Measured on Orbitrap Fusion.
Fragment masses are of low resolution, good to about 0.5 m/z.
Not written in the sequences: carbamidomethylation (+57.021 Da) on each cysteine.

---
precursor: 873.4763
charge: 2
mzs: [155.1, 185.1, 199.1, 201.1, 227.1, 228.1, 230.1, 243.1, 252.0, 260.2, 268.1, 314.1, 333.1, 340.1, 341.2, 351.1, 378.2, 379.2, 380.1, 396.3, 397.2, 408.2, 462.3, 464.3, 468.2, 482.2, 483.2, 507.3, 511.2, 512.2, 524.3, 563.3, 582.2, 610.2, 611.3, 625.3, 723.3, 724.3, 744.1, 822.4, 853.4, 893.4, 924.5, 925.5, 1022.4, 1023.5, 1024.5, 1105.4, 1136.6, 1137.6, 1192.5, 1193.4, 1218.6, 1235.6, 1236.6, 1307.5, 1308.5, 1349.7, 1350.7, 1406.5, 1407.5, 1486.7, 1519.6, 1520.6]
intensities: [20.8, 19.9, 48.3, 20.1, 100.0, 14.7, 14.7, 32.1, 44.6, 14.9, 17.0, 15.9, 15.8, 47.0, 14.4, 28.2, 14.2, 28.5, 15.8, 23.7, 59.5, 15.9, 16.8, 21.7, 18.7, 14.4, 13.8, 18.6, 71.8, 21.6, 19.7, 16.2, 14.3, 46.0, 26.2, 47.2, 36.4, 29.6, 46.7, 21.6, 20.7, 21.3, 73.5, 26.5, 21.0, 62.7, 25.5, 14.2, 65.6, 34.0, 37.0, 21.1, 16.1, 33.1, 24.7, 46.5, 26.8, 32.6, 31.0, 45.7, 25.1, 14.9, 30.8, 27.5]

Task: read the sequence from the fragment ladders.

Precursor at m/z 873.4763 and 2+, hence neutral mass 1744.938 Da.

y series from the C-terminal end, starting value H2O + H+ (19.018):
y ion 155.1: +136.1 = a stretch that the mass alone does not identify
y ion 268.1: +113.0 = L/I
y ion 396.3: +128.2 = K/Q
y ion 524.3: +128.0 = K/Q
y ion 625.3: +101.0 = T
y ion 853.4: +228.1 = a gap, perhaps D + L/I, or E + V, or M + P, or N + N
y ion 924.5: +71.1 = A
y ion 1023.5: +99.0 = V
y ion 1136.6: +113.1 = L/I
y ion 1235.6: +99.0 = V
y ion 1349.7: +114.1 = N
y ion 1486.7: +137.0 = H
Subtracting the last y ion from MH+: 259.2 = a gap, perhaps C(+57.02) + V, or K/Q + M

b series, read from the N-terminus, beginning at a proton (1.007):
b2 260.2: +259.2 = a gap, perhaps C(+57.02) + V, or K/Q + M
b3 397.2: +137.0 = H
b4 511.2: +114.0 = N
b5 610.2: +99.0 = V
b6 723.3: +113.1 = L/I
b7 822.4: +99.1 = V
b8 893.4: +71.0 = A
b9 1022.4: +129.0 = E

Joining the ladders at b 1022.4 and y 625.3: 99.3 = V

The steps fix <gap 259.2>HNVLVAEVT(K/Q)(K/Q)L<gap 136.1>, where a mass stands for residues that they leave open. L = Leu or Ile.

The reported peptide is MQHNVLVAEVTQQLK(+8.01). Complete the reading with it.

259.2 = MQ (calculated 259.099)
136.1 = K(+8.01) (calculated 136.109)
Calculated mass 1744.939 Da; observed 1744.938 Da.

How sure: 0.99
Peak annotations:
155.1: y1
243.1: b2-NH3
260.2: b2
268.1: y2
378.2: y3-H2O
379.2: y3-NH3 or b3-H2O
396.3: y3
397.2: b3
507.3: y4-NH3
511.2: b4
512.2: b4 isotope
524.3: y4
582.2: a5
610.2: b5
625.3: y5
723.3: b6
744.1: y13++
822.4: b7
853.4: y7
893.4: b8
924.5: y8
925.5: y8 isotope
1022.4: b9
1023.5: y9
1024.5: y9 isotope
1136.6: y10
1137.6: y10 isotope
1235.6: y11
1236.6: y11 isotope
1349.7: y12
1486.7: y13